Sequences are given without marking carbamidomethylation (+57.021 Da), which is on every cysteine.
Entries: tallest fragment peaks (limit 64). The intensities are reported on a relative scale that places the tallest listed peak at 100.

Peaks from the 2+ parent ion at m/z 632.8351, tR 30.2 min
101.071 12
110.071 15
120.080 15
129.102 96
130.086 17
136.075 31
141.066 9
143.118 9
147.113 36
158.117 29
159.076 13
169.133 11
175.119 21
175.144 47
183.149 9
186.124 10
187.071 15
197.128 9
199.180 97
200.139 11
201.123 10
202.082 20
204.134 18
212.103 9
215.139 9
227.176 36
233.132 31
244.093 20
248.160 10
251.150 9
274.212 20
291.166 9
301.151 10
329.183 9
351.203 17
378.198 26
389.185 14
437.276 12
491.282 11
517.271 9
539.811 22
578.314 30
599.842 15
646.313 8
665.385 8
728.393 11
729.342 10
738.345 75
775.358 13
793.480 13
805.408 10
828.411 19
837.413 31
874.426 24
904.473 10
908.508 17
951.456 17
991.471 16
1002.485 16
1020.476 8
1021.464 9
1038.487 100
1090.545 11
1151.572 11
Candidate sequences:
1. LLSNVCSISGSK (confidence 0.90)
Modified residues: only the fixed ones | Calculated monoisotopic mass: 1263.6493 Da | Mass error: +5.0 ppm | Matched intensity: 47% | Bonds covered: 10 of 11 | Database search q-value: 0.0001
Annotated peaks:
1038.487: y10
199.180: a2
129.102: y1-H2O
738.345: y7
227.176: b2
147.113: y1
837.413: y8
578.314: y6
378.198: y4
951.456: y9
130.086: y1-NH3
1151.572: y11
491.282: y5
301.151: SNV internal
1021.464: y10-NH3
291.166: y3
1020.476: y10-H2O
Probably co-isolated: M(ox)LQVEELNDR [z=2] - y1 175.119, b3 389.185, y4 517.271, y5 646.313, y6 775.358, y7 874.426, y8 1002.485

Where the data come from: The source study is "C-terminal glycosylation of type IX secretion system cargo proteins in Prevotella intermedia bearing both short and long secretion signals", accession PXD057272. The specimen is from Prevotella intermedia ATCC 25611 = DSM 20706. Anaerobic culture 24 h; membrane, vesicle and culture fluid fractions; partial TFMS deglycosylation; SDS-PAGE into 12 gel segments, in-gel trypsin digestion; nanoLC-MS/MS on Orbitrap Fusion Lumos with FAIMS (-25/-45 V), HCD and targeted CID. Sample conditions: strain: ATCC 25611; medium: brain-heart infusion and tryptic soy broth with hemin, vitamin K and cysteine; time: 24 h growth. Proteolysis: trypsin. Measurements were performed with Orbitrap Fusion Lumos as the instrument.